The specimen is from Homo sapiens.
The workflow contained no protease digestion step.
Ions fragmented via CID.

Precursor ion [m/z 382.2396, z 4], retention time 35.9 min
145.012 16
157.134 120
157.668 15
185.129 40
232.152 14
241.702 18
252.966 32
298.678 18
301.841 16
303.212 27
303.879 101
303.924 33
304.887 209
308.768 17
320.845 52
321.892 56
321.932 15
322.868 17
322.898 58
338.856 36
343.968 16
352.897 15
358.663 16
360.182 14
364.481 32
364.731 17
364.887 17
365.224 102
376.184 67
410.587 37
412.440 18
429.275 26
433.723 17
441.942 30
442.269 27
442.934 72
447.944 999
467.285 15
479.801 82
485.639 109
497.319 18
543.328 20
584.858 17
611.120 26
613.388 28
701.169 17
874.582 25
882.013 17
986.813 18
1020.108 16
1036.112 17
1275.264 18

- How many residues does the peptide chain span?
  Length: 13 residues.

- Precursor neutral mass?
  Using (m/z − 1.00728) × 4, the mass is 1524.929 Da.

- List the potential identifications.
  AILRSQKPVMVKR
Certainty: 95%

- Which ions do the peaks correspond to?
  {"y2": 303.21, "y6(2+)": 365.22, "y7(2+)": 429.28, "y11(3+)": 447.94, "y12(3+)": 485.64, "y12(4+)": 364.48, "b2": 185.13, "b9(2+)": 497.32, "a2": 157.13, "y12(4+) iso1": 364.73}